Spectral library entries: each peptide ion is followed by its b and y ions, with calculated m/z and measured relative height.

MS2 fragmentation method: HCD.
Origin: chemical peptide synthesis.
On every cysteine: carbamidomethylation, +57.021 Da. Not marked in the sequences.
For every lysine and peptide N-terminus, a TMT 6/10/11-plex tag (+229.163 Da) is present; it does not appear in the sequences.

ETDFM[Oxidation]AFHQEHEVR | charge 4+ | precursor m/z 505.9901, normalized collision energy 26
175.119 4 y1
270.648 4 y4^2
274.187 13 y2
312.155 1 y7^3
359.213 4 b1
361.177 4 y8^3
384.856 6 y9^3
399.199 3 y6^2
403.230 9 y3
433.868 9 y10^3
460.260 7 b2
467.728 40 y7^2
482.891 15 y11^3
540.289 7 y4
541.262 32 y8^2
575.287 100 b3
576.781 75 y9^2
650.299 26 y10^2
669.331 7 y5
722.356 59 b4
723.833 3 y11^2
741.332 3 b10^2
797.390 12 y6
869.391 4 b5
934.449 3 y7
940.428 3 b6

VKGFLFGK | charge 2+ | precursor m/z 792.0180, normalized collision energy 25
329.239 81 b1
376.276 46 y1
433.297 79 y2
575.873 16 b6^2
580.366 61 y3
627.902 94 y7^2
686.497 100 b2
743.518 25 b3
840.518 17 y5
890.586 45 b4
897.540 93 y6
1003.670 60 b5
1150.739 71 b6
1207.760 26 b7
1254.797 77 y7

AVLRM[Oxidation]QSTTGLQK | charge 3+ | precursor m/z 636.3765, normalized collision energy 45
301.207 68 b1
335.234 23 b4^2
376.276 90 y1
400.276 100 b2
504.334 63 y2
513.360 61 b3
546.317 2 y8^2
617.418 16 y3
669.461 8 b4
674.440 55 y4
775.488 40 y5
876.535 20 y6
963.567 15 y7
1091.626 8 y8

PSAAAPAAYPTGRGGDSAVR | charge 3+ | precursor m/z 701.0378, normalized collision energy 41
175.119 83 y1
274.187 5 y2
414.255 18 b2
432.257 98 y4
485.292 30 b3
536.778 7 y11^2
556.329 62 b4
627.366 100 b5
661.326 19 y7
737.873 24 y15^2
773.392 10 y16^2
795.456 38 b7
808.911 7 y17^2
835.428 26 b16^2
866.493 42 b8
878.944 8 b17^2
887.945 7 y19^2
914.463 13 b18^2
963.997 11 b19^2
1029.557 5 b9

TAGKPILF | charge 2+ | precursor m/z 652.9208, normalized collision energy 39
166.086 1 y1
279.170 8 y2
331.218 27 b1
402.255 18 b2
408.771 62 b4^2
457.297 10 b5^2
459.276 9 b3
489.307 7 y4
513.839 100 b6^2
570.381 62 b7^2
816.534 6 b4
846.565 3 y5
903.586 7 y6
974.624 9 y7

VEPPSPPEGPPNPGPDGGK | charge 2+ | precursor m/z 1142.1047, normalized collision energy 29
329.239 19 b1
376.276 9 y1
433.297 3 y2
458.281 82 b2
490.319 48 y3
555.334 14 b3
582.814 6 y10^2
652.387 1 b4
702.398 14 y5
724.373 1 y13^2
739.419 50 b5
759.420 4 y6
772.899 42 y14^2
816.415 3 y15^2
836.472 1 b6
856.473 84 y7
864.941 3 y16^2
913.468 100 y17^2
977.989 3 y18^2
1062.567 19 b8
1067.568 10 y9
1119.588 23 b9
1164.621 28 y10
1216.641 3 b10
1221.642 27 y11
1350.685 3 y12
1427.737 30 b12
1447.738 9 y13
1544.791 42 y14
1581.811 3 b14
1631.823 5 y15
1728.875 6 y16
1793.891 10 b16
1825.928 25 y17
1907.934 1 b18
1954.971 2 y18

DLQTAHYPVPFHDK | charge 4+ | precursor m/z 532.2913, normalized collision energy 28
314.684 72 y3^2
345.197 4 b1
376.276 45 y1
388.219 5 y4^2
436.745 100 y5^2
448.245 90 b6^2
456.914 31 y9^3
458.281 4 b2
480.593 3 y10^3
486.279 7 y6^2
491.303 75 y2
529.777 85 b7^2
534.806 89 y7^2
545.954 17 b12^3
578.303 7 b8^2
584.297 13 b13^3
586.340 12 b3
594.656 3 y13^3
616.337 49 y8^2
627.838 73 b9^2
628.362 59 y3
684.867 18 y9^2
687.387 12 b4
720.385 9 y10^2
749.898 40 b11^2
758.425 34 b5
775.430 7 y4
818.428 7 b12^2
872.483 12 y5
895.484 5 b6
1058.547 5 b7
1068.604 3 y7

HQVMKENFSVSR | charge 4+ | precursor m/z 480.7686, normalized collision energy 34
175.119 20 y1
184.118 12 b1^2
248.147 100 b2^2
262.151 19 y2
297.682 57 b3^2
361.219 31 y3
361.556 31 b5^3
363.202 8 b4^2
367.229 90 b1
399.226 5 y8^3
404.571 22 b6^3
442.585 15 b7^3
448.251 82 y4
491.608 6 b8^3
495.288 66 b2
520.618 2 b9^3
541.831 19 b5^2
594.356 22 b3
595.320 31 y5
598.335 59 y8^2
663.374 33 b7^2
663.856 90 y9^2
709.363 17 y6
713.390 19 y10^2
725.397 2 b4
838.405 10 y7

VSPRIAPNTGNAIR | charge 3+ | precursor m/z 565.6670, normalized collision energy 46
175.119 100 y1
288.203 8 y2
329.239 38 b1
335.216 28 b4^2
391.758 4 b5^2
416.271 62 b2
421.728 3 y8^2
427.276 24 b6^2
457.246 1 y9^2
473.283 3 y4
475.803 2 b7^2
530.305 10 y5
532.824 18 b8^2
583.348 6 b9^2
591.839 1 y11^2
611.859 21 b10^2
631.352 14 y6
640.365 9 y12^2
668.880 40 b11^2
683.881 3 y13^2
704.399 5 b12^2
745.395 16 y7
760.941 4 b13^2
842.448 41 y8
913.485 19 y9
1026.569 7 y10
1222.711 4 b10

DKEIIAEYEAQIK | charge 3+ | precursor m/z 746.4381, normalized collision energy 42
345.197 15 b1
351.731 6 b2^2
376.276 61 y1
416.252 100 b3^2
472.794 72 b4^2
489.360 37 y2
529.337 55 b5^2
564.855 48 b6^2
617.418 17 y3
629.376 57 b7^2
647.366 2 y9^2
688.456 26 y4
702.455 4 b2
710.908 13 b8^2
775.429 13 b9^2
810.948 4 b10^2
817.498 12 y5
831.498 22 b3
944.582 18 b4
980.561 8 y6
1057.666 11 b5
1109.604 4 y7
1128.703 7 b6
1180.641 6 y8
1257.745 10 b7
1293.725 2 y9
1420.809 2 b8
1549.851 2 b9
1620.889 1 b10

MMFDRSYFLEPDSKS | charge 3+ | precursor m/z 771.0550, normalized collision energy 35
361.211 16 b1
381.713 16 y5^2
455.727 16 b5^2
463.308 8 y2
492.251 8 b2
499.243 4 b6^2
550.340 64 y3
580.775 4 b7^2
654.309 20 b8^2
665.367 16 y4
710.851 20 b9^2
754.347 28 b4
762.419 100 y5
775.373 60 b10^2
779.409 32 y11^2
881.413 40 b12^2
891.462 16 y6
975.977 12 y14^2
1004.546 8 y7
1151.615 4 y8

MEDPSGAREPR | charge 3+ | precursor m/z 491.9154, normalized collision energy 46
175.119 53 y1
272.172 100 y2
343.191 3 y6^2
361.211 25 b1
386.707 2 y7^2
401.214 5 y3
435.233 21 y8^2
490.253 34 b2
537.266 1 b8^2
605.280 80 b3
685.374 2 y6
772.406 2 y7
789.365 2 b5
846.386 2 b6
869.459 2 y8
917.424 1 b7

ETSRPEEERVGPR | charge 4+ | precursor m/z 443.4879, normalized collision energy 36
136.589 3 y2^2
175.119 50 y1
272.172 18 y2
292.685 27 y5^2
329.193 45 y3
352.200 31 b4^2
356.853 11 y9^3
357.206 96 y6^2
359.213 20 b1
421.728 25 y7^2
428.262 36 y4
437.897 5 y11^3
448.563 29 b9^3
460.260 15 b2
465.248 33 b6^2
471.580 19 y12^3
486.249 21 y8^2
500.593 26 b11^3
529.769 49 b7^2
534.775 100 y9^2
547.292 14 b3
594.291 17 b8^2